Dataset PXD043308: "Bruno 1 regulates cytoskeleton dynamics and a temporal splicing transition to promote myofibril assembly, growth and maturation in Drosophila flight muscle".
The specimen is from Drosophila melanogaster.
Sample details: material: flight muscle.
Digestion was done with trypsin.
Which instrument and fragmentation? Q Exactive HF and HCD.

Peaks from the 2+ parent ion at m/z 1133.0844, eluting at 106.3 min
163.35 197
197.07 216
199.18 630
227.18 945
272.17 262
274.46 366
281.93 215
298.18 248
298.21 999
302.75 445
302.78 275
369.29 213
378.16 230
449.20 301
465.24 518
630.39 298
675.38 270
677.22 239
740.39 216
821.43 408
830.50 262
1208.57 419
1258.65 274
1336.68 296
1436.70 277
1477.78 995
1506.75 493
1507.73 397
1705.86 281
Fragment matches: y4+ = 465.24 | y7+ +GWL = 821.43 | y11+ = 1208.57 | y13+ +VQ[Deamidated] = 1436.70 | y14+ +A = 1507.73 | b13+ = 1258.65
Possible sequences:
#1 ELTTLTVAVQ[Deamidated]GSGWGWLGFNK, probability 85%
Modified residues: deamidation on Q10; Formula: C105H157N25O31; Calculated mass: 2264.1477 Da; Explained intensity: 20%; Backbone bonds with an ion: 6 of 20; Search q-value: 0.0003; Neutral mass: 2264.154 Da; Order taken from the database: E1-V7, V9-Q10, G11-G13, G15-L17, G18-K21